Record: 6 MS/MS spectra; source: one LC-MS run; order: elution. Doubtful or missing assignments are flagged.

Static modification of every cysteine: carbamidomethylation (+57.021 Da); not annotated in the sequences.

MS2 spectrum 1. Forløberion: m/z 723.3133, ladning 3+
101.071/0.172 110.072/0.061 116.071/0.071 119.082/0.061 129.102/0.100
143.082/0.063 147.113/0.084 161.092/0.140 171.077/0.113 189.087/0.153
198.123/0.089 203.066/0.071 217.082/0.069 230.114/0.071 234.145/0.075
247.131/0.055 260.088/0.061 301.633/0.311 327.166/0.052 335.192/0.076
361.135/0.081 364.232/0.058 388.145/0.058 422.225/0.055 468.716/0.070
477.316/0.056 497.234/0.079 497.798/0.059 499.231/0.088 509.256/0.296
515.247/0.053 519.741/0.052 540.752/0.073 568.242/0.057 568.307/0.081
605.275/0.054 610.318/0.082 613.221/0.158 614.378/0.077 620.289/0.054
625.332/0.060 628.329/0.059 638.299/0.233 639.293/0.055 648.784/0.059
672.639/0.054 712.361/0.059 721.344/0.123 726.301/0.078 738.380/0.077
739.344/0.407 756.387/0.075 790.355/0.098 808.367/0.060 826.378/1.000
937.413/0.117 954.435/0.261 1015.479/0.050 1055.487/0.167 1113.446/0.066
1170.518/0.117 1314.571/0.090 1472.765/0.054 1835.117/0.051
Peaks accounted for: 101.071 [immonium Q], 129.102 [y(1)-H2O], 147.113 [y(1)], 161.092 [a(2)], 171.077 [b(2)-H2O], 189.087 [b(2)], 203.066 [internal SD], 217.082 [internal DT], 230.114 [internal TQ], 234.145 [y(2)], 260.088 [internal GSD], 335.192 [y(3)], 361.135 [internal GSDT], 388.145 [internal QGSD], 422.225 [y(4)], 468.716 [y(9)-H2O(2+)], 509.256 [y(5)], 515.247 [b(5)-H3PO4], 613.221 [b(5)], 620.289 [y(6)-H2O], 628.329 [b(6)-H3PO4], 638.299 [y(6)], 648.784 [y(13)-H2O(2+)], 721.344 [y(7)-H2O], 726.301 [b(6)], 739.344 [y(7)], 756.387 [b(7)-H3PO4], 808.367 [y(8)-H2O], 826.378 [y(8)], 937.413 [y(9)-NH3], 954.435 [y(9)], 1015.479 [b(10)-H3PO4], 1055.487 [y(10)], 1113.446 [b(10)], 1170.518 [y(11)], 1314.571 [y(13)]
Best candidate: STS[Phospho]KEIQGSDTQSTESSTSK
Probability correct: 0.85
Other candidates: S[Phospho]TSKEIQGSDTQSTESSTSK (0.05)
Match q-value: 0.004

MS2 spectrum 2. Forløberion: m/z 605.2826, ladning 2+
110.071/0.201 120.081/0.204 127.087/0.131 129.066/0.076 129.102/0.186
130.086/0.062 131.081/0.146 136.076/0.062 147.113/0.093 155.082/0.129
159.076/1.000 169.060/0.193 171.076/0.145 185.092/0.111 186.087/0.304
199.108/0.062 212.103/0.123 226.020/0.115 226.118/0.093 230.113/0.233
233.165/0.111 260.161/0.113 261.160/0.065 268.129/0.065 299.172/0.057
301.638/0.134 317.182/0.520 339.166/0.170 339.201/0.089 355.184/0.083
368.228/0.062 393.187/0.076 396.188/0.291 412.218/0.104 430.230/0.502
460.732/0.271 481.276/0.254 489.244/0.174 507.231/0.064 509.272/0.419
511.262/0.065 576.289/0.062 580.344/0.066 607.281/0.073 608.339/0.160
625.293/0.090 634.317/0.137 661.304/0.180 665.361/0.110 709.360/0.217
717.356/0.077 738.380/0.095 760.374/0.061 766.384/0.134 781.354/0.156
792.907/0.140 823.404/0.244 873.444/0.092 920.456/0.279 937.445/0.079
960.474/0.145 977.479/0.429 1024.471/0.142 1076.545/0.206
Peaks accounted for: 120.081 [immonium F], 129.102 [y(1)-H2O], 130.086 [y(1)-NH3], 147.113 [y(1)], 169.060 [b(2)-NH3], 186.087 [b(2)], 260.161 [y(2)], 299.172 [y(3)-H2O], 317.182 [y(3)], 412.218 [y(4)-H2O], 430.230 [y(4)], 634.317 [y(6)], 717.356 [y(7)-CH4SO], 781.354 [y(7)], 873.444 [y(9)-CH4SO], 937.445 [y(9)], 960.474 [y(10)-CH4SO], 1024.471 [y(10)]
Best candidate: GQSGVM[Oxidation]GFP[Oxidation]GP[Oxidation]K
Probability correct: 0.90
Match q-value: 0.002

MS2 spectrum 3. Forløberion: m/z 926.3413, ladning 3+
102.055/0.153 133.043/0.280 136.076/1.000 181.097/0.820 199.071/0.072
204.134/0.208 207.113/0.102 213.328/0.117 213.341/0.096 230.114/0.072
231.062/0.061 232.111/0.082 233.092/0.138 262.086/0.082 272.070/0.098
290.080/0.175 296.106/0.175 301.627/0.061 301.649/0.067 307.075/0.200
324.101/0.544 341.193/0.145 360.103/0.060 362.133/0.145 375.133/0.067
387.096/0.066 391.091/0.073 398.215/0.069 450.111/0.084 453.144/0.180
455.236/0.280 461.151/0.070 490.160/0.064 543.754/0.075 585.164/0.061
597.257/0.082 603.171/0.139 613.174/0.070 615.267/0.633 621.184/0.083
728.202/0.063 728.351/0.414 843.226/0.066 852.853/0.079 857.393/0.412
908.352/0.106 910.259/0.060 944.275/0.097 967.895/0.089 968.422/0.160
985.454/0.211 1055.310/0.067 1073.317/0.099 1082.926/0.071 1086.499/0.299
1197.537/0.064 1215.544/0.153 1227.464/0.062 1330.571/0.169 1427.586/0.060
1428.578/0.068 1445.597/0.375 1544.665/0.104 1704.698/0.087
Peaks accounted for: 102.055 [immonium E], 133.043 [immonium C(cam)], 136.076 [immonium Y], 204.134 [y(2)], 230.114 [internal TQ], 231.062 [internal DD], 262.086 [internal CE-CO], 272.070 [internal CE-H2O], 290.080 [internal CE], 296.106 [a(2)], 324.101 [b(2)], 341.193 [y(3)], 360.103 [internal DDE], 375.133 [internal CVD], 391.091 [internal CDD], 398.215 [y(4)], 450.111 [internal CEC], 453.144 [b(3)], 455.236 [y(5)], 461.151 [internal DDTE], 490.160 [internal CVDD], 543.754 [y(10)(2+)], 613.174 [b(4)], 615.267 [y(6)], 728.202 [b(5)], 728.351 [y(7)], 843.226 [b(6)], 852.853 [y(15)(2+)], 857.393 [y(8)], 944.275 [b(7)], 967.895 [y(17)(2+)], 968.422 [y(9)-NH3], 985.454 [y(9)], 1055.310 [b(8)-H2O], 1073.317 [b(8)], 1082.926 [y(19)(2+)], 1086.499 [y(10)], 1197.537 [y(11)-H2O], 1215.544 [y(11)], 1227.464 [y(21)(2+)], 1330.571 [y(12)], 1427.586 [y(13)-H2O], 1428.578 [y(13)-NH3], 1445.597 [y(13)], 1544.665 [y(14)], 1704.698 [y(15)]
Best candidate: YCECDDTECVDDETQEICGGHGK
Probability correct: 0.75

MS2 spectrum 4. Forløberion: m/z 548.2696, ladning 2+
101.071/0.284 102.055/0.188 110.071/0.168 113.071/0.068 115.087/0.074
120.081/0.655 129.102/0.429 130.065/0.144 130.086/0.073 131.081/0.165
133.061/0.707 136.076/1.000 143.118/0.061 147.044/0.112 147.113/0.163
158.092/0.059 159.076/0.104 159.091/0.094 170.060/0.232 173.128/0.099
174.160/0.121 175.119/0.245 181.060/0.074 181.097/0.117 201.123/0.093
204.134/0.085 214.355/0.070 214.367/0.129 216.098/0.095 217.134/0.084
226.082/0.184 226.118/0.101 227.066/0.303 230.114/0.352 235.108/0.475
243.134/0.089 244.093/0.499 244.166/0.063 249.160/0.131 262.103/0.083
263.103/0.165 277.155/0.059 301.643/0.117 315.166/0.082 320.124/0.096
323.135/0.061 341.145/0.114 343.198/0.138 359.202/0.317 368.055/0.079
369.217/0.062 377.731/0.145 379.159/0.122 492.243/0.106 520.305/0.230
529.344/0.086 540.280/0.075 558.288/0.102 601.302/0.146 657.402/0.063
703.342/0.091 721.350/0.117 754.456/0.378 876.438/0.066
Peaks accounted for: 101.071 [immonium Q], 102.055 [immonium E], 133.061 [y(1)], 136.076 [immonium Y], 230.114 [b(2)], 244.093 [y(2)-H2O], 262.103 [y(2)], 343.198 [b(3)], 379.159 [internal SQY], 492.243 [internal LSQY], 540.280 [b(5)-H2O], 558.288 [b(5)], 703.342 [b(6)-H2O], 721.350 [b(6)]
Best candidate: TQLSQYIEN
Probability correct: 0.99
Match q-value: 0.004
Protein: Apolipoprotein A-I precursor (apoa1.S, Q7SZA1)
Protein positions: 210-218
Organism: Xenopus laevis

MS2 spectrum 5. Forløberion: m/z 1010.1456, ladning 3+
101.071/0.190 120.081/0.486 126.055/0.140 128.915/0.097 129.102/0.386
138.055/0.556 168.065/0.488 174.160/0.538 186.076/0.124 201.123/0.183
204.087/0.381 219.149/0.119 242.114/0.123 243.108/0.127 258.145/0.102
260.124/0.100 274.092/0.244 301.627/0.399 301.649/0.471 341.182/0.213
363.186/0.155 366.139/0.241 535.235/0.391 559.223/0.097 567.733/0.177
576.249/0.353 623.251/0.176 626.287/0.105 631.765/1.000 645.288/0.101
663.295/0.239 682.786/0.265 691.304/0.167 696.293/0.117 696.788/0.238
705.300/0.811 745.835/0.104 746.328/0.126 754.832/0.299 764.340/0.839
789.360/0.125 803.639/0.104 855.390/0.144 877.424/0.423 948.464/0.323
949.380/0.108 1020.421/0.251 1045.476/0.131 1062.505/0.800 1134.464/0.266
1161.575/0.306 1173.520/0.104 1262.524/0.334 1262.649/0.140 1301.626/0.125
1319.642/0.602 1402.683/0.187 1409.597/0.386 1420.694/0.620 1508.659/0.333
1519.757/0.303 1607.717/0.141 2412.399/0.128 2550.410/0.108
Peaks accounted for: 101.071 [immonium Q], 120.081 [immonium F], 129.102 [y(1)-H2O], 201.123 [internal SL], 242.114 [internal TGT-H2O], 243.108 [internal NQ], 258.145 [y(2)-H2O], 260.124 [internal TGT], 363.186 [y(3)], 535.235 [y(5)], 559.223 [b(11)-NH3(2+)], 567.733 [b(11)(2+)], 623.251 [b(12)-NH3(2+)], 626.287 [b(7)], 631.765 [b(12)(2+)], 645.288 [y(6)-H2O], 663.295 [y(6)], 696.293 [b(13)-H2O(2+)], 696.788 [b(13)-NH3(2+)], 705.300 [b(13)(2+)], 745.835 [b(14)-H2O(2+)], 746.328 [y(7)-H2O], 754.832 [b(14)(2+)], 764.340 [y(7)], 789.360 [b(8)], 877.424 [y(8)], 948.464 [y(9)], 949.380 [b(9)], 1020.421 [b(10)], 1045.476 [y(10)-NH3], 1062.505 [y(10)], 1134.464 [b(11)], 1161.575 [y(11)], 1262.524 [b(12)], 1301.626 [y(13)-H2O], 1319.642 [y(13)], 1402.683 [y(14)-H2O], 1409.597 [b(13)], 1420.694 [y(14)], 1508.659 [b(14)], 1519.757 [y(15)], 1607.717 [b(15)]
Best candidate: SGSLGSHYCANQFVVTGTVNALTQGDSEK isolated at M+1
Probability correct: 0.99
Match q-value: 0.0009

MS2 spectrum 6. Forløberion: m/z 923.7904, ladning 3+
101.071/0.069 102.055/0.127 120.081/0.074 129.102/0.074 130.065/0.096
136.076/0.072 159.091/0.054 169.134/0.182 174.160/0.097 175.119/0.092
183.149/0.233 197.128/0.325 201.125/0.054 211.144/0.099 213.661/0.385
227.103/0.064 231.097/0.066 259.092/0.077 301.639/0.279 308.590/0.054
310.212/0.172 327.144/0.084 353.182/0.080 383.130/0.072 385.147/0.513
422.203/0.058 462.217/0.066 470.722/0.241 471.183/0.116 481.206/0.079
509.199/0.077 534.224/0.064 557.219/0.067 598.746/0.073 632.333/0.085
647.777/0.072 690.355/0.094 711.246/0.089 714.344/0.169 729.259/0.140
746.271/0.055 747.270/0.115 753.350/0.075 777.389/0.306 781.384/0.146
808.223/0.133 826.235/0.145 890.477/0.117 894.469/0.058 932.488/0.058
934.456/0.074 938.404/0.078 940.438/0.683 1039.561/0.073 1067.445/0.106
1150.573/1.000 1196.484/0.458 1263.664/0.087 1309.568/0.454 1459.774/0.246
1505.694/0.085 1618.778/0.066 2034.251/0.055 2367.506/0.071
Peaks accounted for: 102.055 [immonium E], 159.091 [immonium W], 169.134 [internal PV-CO], 175.119 [y(1)], 183.149 [internal IP-CO], 197.128 [internal PV], 211.144 [internal IP], 227.103 [internal PE], 231.097 [internal ET], 259.092 [internal EE], 310.212 [internal IPV], 422.203 [y(7)(2+)], 470.722 [y(8)(2+)], 534.224 [b(9)(2+)], 598.746 [b(10)(2+)], 632.333 [y(11)(2+)], 714.344 [y(6)], 753.350 [b(13)(2+)], 938.404 [b(8)], 940.438 [y(8)], 1067.445 [b(9)], 1150.573 [y(10)], 1196.484 [b(10)], 1263.664 [y(11)], 1309.568 [b(11)], 1459.774 [y(13)], 1505.694 [b(13)], 1618.778 [b(14)]
Best candidate: IHGGEEWEEEIPVLPIPETPEPDR isolated at M+1
Probability correct: 0.90
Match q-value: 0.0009
Protein: Adipocyte enhancer-binding protein 1 isoform X1 (aebp1.S, A0A1L8GRV7)
Protein positions: 255-278
Organism: Xenopus laevis

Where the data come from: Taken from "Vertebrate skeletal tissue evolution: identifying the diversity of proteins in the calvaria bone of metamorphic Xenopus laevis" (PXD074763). organism=Xenopus laevis. The study characterises the protein composition of calvaria (frontoparietal) bone from metamorphic Xenopus laevis tadpoles, to compare variation between sister proteins produced by gene duplication. Bone matrix proteins were extracted sequentially with guanidine (E1) and then EDTA (E2) and analysed by shotgun proteomics. Sample conditions: material: calvaria bone (frontoparietal); time: stage NF60 (metamorphic tadpole). Digestion: trypsin. Spectra were acquired by HCD fragmentation; the instrument was Q Exactive HF-X.